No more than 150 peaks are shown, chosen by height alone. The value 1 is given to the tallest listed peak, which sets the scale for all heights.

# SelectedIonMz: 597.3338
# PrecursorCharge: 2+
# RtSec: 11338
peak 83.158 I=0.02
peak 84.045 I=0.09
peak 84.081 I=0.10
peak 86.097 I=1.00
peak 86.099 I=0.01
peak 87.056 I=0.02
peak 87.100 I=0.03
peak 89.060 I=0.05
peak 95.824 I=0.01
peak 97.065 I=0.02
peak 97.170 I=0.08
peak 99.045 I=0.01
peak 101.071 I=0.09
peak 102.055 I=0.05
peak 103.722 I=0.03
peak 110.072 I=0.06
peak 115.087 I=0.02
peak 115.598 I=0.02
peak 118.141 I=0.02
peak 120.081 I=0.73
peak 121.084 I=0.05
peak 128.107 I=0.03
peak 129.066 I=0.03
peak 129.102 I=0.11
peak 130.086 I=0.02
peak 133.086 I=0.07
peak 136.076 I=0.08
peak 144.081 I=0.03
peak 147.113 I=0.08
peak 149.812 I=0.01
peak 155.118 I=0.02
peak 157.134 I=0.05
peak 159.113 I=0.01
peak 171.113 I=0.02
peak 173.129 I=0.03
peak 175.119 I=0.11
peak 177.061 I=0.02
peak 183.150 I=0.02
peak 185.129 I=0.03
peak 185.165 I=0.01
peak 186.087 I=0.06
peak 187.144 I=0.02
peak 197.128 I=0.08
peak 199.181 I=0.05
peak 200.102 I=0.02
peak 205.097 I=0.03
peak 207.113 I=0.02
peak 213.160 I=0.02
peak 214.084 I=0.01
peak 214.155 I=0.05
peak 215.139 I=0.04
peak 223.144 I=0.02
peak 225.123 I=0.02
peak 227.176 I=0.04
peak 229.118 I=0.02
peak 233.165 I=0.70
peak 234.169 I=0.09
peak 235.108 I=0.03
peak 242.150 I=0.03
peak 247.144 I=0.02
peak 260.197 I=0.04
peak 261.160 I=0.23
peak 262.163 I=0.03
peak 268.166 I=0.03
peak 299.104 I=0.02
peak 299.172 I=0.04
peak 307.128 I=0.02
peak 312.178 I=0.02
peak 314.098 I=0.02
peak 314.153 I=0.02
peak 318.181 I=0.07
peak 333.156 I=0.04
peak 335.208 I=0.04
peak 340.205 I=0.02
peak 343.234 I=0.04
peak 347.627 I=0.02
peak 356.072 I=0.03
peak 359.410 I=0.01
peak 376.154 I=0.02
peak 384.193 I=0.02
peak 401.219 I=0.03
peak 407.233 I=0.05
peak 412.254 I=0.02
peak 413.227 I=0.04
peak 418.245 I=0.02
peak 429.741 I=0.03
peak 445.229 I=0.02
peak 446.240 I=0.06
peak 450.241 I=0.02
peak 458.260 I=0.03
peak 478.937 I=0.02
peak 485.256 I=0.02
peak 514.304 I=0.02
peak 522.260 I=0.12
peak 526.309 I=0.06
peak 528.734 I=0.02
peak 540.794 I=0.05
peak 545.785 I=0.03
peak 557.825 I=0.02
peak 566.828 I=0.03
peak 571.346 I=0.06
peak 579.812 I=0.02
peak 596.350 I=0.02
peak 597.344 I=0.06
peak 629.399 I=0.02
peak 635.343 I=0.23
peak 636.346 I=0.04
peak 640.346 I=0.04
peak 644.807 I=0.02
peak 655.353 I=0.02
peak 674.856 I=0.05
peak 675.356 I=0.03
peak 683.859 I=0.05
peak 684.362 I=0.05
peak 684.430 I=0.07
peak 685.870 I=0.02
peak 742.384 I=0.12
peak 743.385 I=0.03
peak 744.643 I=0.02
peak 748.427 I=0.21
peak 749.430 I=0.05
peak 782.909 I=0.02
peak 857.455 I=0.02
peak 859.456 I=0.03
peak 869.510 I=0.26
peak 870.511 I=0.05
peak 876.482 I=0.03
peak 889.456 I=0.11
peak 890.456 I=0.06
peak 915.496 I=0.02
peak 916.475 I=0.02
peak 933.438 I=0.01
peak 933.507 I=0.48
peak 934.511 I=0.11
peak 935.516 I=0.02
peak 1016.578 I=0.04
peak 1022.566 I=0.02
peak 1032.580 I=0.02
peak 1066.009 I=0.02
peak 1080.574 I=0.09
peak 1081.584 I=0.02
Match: LFGQLLDM[+15.9949]LK
Estimated confidence: secure, 99%
Modified residues: oxidation on M8 | Elemental formula: C55H92N12O15S | Calculated mass: 1192.6526 Da | Precursor error: +0.4 ppm | Bonds covered: 9 of 9 | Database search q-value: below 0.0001 | Protein match: RNA helicase aquarius (salsa, Q7KSN8) | Species: Drosophila melanogaster | Neutral mass: 1192.653 Da | Residues the ladder does not order: none
Peak assignments: 84.045 = imm Q-NH3, 84.081 = imm K-NH3, 86.097 = imm L/I, 87.100 = imm L/I M+1, 101.071 = imm Q, 120.081 = imm F, 121.084 = imm F M+1, 129.102 = y1-H2O, 130.086 = y1-NH3, 147.113 = y1, 186.087 = internal GQ, 199.181 = internal LL-CO, 205.097 = internal FG, 214.155 = internal QL-CO, 227.176 = internal LL, 229.118 = internal LD, 233.165 = a2, 234.169 = a2 M+1, 242.150 = internal QL, 260.197 = y2, 261.160 = b2, 262.163 = b2 M+1, 299.172 = internal GQL, 318.181 = b3, 333.156 = internal FGQ, 343.234 = y3-CH4SO, 376.154 = internal LDM[+15.9949], 407.233 = y3, 412.254 = internal GQLL, 418.245 = a4, 429.741 = y7-H2O^2+, 446.240 = b4, 458.260 = y4-CH4SO, 522.260 = y4, 540.794 = y9^2+, 571.346 = y5-CH4SO, 635.343 = y5, 636.346 = y5 M+1, 684.430 = y6-CH4SO, 748.427 = y6, 749.430 = y6 M+1, 859.456 = y7-NH3, 869.510 = y8-CH4SO, 870.511 = y8-CH4SO M+1, 876.482 = y7, 915.496 = y8-H2O, 933.507 = y8, 934.511 = y8 M+1, 935.516 = y8 M+2, 1016.578 = y9-CH4SO, 1080.574 = y9, 1081.584 = y9 M+1

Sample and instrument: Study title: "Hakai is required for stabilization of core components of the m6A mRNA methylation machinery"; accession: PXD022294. In terms of species, the sample is from Drosophila melanogaster. Recorded for this sample: strain: S2R+; material: cells; genotype: control knockdown (lacZ dsRNA). Digestion protease: trypsin. Acquisition details: instrument Q Exactive Plus, fragmentation HCD.